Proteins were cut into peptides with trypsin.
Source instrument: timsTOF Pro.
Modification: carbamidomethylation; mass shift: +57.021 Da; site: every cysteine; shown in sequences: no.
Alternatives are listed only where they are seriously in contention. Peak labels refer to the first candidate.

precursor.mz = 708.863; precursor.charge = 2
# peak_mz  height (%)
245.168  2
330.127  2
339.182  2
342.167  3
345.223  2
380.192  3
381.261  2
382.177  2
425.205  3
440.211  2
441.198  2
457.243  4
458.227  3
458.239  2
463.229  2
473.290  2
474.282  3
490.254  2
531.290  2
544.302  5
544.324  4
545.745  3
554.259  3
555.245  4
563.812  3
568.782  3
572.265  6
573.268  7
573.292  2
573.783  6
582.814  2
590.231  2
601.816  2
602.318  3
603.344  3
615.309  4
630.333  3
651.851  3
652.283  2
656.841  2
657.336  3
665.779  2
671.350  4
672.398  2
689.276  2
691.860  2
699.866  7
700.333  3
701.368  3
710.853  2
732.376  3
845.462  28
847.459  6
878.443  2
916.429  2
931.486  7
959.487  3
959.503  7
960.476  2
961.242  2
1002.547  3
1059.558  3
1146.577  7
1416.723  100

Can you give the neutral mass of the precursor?
1415.711 Da, the result of (m/z minus 1.00728) times 2.

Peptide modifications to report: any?
No.

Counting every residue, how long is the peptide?
A total of 13 residues.

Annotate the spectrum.
y4 at 473.290, y5 at 544.324, y8 at 845.462, y9 at 959.503, y10++ at 544.302, y11++ at 601.816, b3 at 330.127, b4 at 458.227, b5 at 572.265, b4-H2O at 440.211, b4-NH3 at 441.198, b5-H2O at 554.259, b5-NH3 at 555.245, b6-NH3 at 652.283, parent-H2O++ at 699.866, parent at 1416.723, internal VDKN at 457.243, y11++ isotope at 602.318

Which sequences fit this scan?
1) DVDKNPGFAGQLR [high]

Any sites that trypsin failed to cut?
1, C-terminal to K4.

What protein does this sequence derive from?
Thioredoxin (CCNA_00109, A0A0H3C5Z7), residues 74 to 86.

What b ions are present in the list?
b3, b4 and b5.